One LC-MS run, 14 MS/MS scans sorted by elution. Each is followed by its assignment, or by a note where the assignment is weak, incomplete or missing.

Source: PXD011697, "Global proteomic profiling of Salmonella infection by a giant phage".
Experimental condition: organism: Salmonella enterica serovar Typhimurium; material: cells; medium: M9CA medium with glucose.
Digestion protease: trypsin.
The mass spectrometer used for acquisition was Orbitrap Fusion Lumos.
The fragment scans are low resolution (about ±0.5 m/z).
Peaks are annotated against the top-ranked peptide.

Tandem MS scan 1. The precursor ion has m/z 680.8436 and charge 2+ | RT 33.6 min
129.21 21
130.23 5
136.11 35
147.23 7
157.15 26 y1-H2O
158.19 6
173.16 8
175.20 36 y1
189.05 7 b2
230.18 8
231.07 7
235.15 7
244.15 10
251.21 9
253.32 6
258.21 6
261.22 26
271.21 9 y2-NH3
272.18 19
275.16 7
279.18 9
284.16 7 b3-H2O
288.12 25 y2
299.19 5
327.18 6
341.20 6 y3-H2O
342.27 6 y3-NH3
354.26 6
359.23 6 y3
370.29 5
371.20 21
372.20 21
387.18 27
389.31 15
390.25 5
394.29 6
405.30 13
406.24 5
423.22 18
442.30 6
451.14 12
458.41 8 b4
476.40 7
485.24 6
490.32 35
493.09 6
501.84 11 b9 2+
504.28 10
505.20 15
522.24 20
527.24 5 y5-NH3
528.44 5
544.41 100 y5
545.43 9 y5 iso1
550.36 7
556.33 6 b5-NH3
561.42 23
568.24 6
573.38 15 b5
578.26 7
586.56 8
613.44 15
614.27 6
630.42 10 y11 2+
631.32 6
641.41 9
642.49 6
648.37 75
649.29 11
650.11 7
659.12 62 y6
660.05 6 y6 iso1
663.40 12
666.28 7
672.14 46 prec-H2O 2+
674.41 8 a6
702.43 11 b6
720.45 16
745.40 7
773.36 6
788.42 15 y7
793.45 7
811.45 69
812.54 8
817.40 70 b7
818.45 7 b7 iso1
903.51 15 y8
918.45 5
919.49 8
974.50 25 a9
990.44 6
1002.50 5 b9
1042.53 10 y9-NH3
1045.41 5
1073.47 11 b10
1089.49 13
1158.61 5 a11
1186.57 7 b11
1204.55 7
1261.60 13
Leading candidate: TSLRDEN(+0.98)GQAIR, secure
Formula: C54H93N19O22
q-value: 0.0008

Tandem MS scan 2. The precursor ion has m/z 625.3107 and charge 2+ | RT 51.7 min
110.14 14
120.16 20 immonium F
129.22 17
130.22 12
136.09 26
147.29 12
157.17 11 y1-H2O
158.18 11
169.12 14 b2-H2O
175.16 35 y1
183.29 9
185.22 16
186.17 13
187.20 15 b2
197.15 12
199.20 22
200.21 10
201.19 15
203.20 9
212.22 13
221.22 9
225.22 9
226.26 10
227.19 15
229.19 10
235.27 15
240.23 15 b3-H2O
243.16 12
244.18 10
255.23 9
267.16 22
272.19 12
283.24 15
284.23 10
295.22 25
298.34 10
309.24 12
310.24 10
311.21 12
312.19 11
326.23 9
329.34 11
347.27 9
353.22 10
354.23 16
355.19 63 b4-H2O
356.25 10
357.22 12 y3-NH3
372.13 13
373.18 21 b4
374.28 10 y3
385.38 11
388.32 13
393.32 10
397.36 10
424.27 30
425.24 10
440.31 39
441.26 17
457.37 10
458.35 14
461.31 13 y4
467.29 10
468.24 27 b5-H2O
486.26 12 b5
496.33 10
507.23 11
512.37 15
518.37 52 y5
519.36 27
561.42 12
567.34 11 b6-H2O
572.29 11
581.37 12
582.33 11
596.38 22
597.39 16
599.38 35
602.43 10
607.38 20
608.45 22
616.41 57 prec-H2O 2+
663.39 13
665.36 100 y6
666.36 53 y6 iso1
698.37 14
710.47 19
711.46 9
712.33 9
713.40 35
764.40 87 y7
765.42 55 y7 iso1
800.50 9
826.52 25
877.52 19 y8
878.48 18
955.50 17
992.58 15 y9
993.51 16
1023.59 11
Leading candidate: Q(+0.98)GADIVFGSAQR, probable
Formula: C53H84N16O19

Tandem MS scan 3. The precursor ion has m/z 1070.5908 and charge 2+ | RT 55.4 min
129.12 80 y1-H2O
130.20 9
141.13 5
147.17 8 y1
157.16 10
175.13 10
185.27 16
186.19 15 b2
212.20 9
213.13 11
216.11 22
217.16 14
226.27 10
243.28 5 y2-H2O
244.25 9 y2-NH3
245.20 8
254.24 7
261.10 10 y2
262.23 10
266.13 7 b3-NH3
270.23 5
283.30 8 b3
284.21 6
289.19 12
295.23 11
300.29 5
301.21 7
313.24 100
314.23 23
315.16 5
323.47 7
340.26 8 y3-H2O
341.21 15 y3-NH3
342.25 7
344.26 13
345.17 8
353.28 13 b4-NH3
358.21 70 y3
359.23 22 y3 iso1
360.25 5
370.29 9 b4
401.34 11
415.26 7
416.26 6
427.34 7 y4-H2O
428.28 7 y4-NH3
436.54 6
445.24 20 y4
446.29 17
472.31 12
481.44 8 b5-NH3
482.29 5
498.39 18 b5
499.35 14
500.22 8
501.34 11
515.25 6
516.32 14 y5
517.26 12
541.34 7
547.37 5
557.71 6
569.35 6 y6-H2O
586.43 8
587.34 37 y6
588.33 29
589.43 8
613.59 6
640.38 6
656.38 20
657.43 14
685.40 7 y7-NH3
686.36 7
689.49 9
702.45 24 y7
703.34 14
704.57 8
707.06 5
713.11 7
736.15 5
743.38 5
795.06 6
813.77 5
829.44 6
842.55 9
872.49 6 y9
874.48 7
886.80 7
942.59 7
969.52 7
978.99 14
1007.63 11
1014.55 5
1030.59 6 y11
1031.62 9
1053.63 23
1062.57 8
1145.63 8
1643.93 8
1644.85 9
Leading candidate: GKPSKPFVGVLSAGIN(+0.98)AASPNK, probable
Formula: C96H158N26O29
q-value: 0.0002

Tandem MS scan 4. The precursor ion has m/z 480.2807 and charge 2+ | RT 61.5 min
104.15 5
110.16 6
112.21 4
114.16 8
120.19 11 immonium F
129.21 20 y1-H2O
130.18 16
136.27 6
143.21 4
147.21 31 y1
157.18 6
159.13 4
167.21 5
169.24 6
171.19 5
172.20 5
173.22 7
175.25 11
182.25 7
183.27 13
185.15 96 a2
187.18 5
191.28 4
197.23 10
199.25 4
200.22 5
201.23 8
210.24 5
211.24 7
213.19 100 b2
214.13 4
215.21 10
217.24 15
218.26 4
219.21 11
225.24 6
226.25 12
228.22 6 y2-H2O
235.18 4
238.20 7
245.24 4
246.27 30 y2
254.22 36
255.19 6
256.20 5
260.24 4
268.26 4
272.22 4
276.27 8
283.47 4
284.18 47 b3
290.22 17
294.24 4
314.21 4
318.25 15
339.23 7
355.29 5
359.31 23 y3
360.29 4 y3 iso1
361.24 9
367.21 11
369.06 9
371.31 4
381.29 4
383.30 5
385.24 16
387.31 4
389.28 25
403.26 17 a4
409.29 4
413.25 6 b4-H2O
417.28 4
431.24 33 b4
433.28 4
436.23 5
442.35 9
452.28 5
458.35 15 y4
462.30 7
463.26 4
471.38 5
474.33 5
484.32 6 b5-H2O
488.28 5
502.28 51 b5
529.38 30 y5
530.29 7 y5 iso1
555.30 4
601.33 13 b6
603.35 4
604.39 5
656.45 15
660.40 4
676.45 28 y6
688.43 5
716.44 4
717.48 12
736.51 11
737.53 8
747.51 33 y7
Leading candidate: (+26.02)-ADAFAVIVK, probable
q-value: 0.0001

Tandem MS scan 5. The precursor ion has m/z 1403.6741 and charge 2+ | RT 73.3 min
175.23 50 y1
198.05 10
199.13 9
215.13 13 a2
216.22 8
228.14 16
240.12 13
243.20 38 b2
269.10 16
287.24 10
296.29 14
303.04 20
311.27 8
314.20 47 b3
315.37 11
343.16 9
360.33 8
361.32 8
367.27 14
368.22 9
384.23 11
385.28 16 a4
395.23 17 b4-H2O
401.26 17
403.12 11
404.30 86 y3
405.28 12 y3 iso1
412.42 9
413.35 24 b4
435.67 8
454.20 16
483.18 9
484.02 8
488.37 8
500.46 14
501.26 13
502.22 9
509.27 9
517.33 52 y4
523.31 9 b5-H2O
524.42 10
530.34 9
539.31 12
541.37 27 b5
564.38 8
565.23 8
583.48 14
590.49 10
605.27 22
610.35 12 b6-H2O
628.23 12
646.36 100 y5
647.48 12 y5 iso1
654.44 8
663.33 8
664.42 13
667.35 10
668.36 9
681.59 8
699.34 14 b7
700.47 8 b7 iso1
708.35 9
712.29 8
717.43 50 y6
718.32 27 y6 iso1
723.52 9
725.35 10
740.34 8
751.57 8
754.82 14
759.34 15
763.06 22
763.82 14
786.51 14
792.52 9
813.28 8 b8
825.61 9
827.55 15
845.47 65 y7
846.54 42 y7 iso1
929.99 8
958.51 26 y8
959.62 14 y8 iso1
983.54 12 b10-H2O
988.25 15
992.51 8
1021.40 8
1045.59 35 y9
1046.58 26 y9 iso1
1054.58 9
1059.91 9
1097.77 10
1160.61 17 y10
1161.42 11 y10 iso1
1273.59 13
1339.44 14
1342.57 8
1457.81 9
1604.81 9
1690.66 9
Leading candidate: ELAVQSANSTNSQSDLDSIQAEITQR selected as M+1, uncertain; ELAVQSANSTNSQ(+0.98)SDLDSIQAEITQR, outside chance; ELAVQSANSTN(+0.98)SQSDLDSIQAEITQR, outside chance

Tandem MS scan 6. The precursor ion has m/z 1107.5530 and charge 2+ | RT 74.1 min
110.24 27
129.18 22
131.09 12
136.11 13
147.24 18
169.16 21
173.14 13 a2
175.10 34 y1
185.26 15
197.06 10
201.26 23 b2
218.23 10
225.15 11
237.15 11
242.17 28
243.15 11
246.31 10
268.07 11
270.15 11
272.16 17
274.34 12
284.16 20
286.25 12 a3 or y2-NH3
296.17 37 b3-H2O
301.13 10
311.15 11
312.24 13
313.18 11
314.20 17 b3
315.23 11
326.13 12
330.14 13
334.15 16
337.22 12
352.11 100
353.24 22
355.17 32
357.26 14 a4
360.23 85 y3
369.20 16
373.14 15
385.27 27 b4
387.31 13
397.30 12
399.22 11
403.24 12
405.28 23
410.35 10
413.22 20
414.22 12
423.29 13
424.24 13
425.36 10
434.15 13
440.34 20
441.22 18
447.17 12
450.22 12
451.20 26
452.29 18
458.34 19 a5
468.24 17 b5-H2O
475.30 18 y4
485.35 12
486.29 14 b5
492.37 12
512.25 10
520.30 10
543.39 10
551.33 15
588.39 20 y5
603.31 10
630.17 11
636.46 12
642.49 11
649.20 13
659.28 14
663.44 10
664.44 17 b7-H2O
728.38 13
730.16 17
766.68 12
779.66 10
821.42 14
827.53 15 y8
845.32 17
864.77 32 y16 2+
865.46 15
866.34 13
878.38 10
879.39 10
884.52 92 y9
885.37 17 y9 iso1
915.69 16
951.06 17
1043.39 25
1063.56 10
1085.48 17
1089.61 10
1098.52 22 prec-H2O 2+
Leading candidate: LSLATPVDEAW(+31.99)DGPAALDGKR, probable
Formula: C96H152N26O34
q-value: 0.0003

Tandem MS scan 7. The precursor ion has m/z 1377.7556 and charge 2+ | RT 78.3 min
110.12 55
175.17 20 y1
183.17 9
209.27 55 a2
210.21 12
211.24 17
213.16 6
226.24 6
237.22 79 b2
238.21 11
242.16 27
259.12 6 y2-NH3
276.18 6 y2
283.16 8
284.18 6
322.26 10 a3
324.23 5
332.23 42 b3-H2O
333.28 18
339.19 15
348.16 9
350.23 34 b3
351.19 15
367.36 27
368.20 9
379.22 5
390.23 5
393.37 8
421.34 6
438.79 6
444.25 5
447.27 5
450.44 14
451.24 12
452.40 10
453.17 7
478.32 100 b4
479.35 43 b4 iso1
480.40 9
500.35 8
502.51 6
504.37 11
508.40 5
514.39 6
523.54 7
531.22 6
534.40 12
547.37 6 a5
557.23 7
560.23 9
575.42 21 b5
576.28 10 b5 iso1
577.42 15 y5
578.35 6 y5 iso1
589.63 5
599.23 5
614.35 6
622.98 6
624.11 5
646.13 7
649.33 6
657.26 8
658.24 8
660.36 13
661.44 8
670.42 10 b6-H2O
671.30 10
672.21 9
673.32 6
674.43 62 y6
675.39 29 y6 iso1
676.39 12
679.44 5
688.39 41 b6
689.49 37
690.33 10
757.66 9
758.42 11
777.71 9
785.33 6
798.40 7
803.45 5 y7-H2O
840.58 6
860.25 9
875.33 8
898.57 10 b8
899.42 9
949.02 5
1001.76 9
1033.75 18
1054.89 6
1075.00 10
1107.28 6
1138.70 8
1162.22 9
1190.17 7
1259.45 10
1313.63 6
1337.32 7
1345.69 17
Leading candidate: HVLQPLPLSSPAVIITQHM(+15.99)PPGFTR selected as M+2, favoured; HVLQPLPLSSPGILITQHM(+15.99)PPGFTR selected as M+2, outside chance
More than one sequence is compatible with the scan.

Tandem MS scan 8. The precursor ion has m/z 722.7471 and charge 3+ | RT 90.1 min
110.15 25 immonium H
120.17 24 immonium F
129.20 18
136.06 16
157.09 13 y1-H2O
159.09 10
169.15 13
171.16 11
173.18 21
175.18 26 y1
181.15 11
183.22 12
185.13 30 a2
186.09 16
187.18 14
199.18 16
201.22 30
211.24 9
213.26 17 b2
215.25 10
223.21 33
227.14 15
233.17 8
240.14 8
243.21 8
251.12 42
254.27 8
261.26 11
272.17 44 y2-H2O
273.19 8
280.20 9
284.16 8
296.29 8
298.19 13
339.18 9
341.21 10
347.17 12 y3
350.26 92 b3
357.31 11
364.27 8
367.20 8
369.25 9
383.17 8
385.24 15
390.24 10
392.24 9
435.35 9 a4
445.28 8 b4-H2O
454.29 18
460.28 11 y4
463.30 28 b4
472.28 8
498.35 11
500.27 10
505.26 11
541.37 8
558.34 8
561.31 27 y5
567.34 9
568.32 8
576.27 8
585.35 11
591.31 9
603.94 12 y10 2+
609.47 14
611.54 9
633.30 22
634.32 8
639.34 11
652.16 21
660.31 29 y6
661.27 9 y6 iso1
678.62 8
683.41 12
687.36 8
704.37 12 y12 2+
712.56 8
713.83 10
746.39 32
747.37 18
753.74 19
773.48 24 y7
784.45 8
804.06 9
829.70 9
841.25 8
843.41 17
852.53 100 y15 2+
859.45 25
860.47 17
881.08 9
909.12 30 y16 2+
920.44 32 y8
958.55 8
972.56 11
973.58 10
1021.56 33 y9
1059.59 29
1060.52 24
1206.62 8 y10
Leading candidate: VLHLPTVAEK(+57.02)TFLVTIGDR, probable
Formula: C99H164N26O28
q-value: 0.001

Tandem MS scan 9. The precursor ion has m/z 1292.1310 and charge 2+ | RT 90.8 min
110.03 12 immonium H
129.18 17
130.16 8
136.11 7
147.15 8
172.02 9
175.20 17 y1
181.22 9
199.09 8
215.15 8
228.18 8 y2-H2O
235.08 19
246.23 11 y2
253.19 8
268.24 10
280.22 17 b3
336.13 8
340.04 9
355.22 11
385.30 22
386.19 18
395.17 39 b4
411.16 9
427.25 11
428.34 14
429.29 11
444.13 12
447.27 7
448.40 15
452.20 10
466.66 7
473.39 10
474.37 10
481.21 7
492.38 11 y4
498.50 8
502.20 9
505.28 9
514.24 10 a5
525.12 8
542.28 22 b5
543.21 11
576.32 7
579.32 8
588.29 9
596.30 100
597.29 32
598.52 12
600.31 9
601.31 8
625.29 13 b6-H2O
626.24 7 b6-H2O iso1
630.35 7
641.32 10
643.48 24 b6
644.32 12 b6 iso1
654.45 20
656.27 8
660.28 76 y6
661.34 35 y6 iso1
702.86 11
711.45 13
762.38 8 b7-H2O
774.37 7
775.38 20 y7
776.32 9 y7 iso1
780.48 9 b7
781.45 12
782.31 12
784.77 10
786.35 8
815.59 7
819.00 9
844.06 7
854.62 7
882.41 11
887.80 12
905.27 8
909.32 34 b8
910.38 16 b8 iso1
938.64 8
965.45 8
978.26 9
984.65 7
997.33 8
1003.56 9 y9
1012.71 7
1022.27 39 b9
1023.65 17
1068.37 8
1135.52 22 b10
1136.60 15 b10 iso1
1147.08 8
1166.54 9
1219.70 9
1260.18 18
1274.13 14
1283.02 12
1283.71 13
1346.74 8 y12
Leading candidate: AAHDFTHELLTTLEIDDPAM(+15.99)VAR selected as M+1, secure
Formula: C112H176N30O38S
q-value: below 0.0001

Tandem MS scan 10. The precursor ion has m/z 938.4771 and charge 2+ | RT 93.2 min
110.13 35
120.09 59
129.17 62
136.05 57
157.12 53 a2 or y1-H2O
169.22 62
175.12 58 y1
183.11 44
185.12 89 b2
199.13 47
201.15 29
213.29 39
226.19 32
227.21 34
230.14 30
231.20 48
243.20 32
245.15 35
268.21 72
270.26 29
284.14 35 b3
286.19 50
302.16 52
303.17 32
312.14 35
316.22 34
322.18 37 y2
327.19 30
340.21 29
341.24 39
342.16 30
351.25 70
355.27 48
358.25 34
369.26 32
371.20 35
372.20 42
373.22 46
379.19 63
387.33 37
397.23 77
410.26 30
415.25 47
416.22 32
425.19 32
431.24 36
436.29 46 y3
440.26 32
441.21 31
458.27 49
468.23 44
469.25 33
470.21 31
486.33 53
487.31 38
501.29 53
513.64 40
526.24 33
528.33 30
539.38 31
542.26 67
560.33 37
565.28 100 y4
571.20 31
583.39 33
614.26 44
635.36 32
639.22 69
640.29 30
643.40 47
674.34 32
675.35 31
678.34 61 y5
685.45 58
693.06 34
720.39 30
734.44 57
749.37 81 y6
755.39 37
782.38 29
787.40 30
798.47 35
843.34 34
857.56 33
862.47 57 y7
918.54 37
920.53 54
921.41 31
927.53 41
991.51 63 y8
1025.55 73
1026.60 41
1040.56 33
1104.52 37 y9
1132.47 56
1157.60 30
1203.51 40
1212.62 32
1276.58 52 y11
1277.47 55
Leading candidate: ALVEANGDIELAIENM(+15.99)R selected as M+2, probable; ALVEAN(+0.98)GDIELAIENM(+15.99)R selected as M+1, outside chance
A deamidated peptide is hard to tell from a heavier isotope of the unmodified one.
Formula: C78H132N22O29S
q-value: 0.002

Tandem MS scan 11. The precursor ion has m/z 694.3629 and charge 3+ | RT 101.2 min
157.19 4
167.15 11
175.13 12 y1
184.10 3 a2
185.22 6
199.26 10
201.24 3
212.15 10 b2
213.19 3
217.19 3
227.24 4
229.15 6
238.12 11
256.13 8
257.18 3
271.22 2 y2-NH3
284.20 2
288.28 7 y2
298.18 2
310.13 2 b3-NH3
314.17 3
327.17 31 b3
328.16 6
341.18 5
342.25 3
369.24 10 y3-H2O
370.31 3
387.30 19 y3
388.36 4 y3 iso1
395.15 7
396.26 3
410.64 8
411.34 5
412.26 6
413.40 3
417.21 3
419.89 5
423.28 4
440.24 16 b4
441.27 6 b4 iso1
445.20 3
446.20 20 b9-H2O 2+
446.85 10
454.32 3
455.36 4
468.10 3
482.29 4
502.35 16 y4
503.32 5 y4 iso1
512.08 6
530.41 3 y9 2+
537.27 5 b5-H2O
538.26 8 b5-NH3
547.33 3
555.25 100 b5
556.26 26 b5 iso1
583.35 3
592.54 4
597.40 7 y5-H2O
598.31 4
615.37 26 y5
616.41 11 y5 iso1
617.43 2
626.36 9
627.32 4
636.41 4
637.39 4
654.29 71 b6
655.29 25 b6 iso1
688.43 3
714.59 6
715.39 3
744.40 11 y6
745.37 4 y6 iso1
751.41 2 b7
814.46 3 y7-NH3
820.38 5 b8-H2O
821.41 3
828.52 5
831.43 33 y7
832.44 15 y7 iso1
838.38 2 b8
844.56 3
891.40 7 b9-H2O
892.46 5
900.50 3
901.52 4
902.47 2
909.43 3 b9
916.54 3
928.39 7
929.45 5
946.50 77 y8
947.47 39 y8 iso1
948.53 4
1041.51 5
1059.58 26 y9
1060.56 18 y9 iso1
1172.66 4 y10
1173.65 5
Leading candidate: (+26.02)-ANDIDVPSALIDSEIDVLR, probable
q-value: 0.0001

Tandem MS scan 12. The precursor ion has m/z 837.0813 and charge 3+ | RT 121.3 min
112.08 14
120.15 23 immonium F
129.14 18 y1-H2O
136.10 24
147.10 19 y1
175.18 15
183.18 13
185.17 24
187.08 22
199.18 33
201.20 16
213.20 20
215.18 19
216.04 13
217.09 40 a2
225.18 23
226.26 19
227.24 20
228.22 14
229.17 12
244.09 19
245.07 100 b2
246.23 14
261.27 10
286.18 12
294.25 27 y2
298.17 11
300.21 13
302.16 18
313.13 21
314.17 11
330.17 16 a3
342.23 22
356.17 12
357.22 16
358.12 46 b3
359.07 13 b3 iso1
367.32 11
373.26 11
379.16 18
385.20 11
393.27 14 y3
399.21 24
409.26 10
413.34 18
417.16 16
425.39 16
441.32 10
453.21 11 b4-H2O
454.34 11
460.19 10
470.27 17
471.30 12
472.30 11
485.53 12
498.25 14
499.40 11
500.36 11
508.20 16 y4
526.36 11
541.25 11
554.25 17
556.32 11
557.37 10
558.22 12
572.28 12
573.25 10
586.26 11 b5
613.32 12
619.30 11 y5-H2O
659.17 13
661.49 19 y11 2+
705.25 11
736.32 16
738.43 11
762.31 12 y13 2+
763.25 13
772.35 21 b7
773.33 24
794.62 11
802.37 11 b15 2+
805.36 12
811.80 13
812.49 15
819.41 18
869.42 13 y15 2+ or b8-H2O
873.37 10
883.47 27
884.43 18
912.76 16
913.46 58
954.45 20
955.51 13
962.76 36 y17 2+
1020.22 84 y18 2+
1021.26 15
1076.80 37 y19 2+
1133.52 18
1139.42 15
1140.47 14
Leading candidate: N(+0.98)ELLDVSDVSDTINSIREDVFK, probable
Formula: C107H173N27O42
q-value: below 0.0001

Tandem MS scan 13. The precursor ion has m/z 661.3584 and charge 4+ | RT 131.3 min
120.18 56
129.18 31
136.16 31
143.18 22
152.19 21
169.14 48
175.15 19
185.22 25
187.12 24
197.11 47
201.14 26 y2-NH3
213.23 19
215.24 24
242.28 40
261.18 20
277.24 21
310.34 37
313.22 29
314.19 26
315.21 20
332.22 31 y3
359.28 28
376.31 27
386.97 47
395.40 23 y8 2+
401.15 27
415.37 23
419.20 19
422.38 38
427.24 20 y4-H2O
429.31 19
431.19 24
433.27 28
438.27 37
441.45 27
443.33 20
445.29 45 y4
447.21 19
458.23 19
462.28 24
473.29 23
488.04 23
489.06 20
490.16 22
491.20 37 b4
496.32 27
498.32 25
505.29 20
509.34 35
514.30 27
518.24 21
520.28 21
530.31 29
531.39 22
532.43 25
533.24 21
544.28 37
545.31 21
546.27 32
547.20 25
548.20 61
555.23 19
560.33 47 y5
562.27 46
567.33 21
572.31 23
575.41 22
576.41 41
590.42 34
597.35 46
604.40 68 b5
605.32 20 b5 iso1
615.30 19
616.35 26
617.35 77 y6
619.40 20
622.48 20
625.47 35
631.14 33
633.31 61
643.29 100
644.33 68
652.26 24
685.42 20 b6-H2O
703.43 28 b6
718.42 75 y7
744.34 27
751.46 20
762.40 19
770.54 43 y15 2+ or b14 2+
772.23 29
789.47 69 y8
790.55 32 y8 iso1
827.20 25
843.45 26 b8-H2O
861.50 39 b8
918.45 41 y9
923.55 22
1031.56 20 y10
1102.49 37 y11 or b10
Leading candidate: M(+15.99)ETLIVSALQPVIQALEATGDINAK selected as M+1, secure
Formula: C115H197N29O39S
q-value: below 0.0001

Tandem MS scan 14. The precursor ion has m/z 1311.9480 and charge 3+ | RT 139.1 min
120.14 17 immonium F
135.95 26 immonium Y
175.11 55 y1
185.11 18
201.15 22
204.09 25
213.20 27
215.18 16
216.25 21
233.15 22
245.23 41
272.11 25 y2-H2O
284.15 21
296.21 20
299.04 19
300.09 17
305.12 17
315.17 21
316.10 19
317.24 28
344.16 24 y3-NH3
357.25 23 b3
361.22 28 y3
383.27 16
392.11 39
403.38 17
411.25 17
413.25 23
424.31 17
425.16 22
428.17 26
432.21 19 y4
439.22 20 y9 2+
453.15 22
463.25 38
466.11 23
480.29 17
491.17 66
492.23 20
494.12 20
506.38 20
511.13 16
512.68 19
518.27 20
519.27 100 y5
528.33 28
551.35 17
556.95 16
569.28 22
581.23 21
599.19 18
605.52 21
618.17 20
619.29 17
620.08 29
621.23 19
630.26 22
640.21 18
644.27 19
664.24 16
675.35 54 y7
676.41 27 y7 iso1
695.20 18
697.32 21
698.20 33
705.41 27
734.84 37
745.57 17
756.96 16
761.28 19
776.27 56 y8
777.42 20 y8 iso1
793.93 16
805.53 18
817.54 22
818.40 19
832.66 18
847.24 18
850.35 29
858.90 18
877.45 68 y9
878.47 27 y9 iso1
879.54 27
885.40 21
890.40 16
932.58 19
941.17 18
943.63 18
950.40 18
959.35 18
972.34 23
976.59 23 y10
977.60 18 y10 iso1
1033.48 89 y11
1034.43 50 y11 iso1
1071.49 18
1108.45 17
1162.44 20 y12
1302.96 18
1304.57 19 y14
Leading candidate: QLDLPMM(+15.99)VENN(+0.98)TSAYGTGFTVTIEAAEGVTTGVSAADR, uncertain; QLDLPMM(+15.99)VEN(+0.98)NTSAYGTGFTVTIEAAEGVTTGVSAADR, uncertain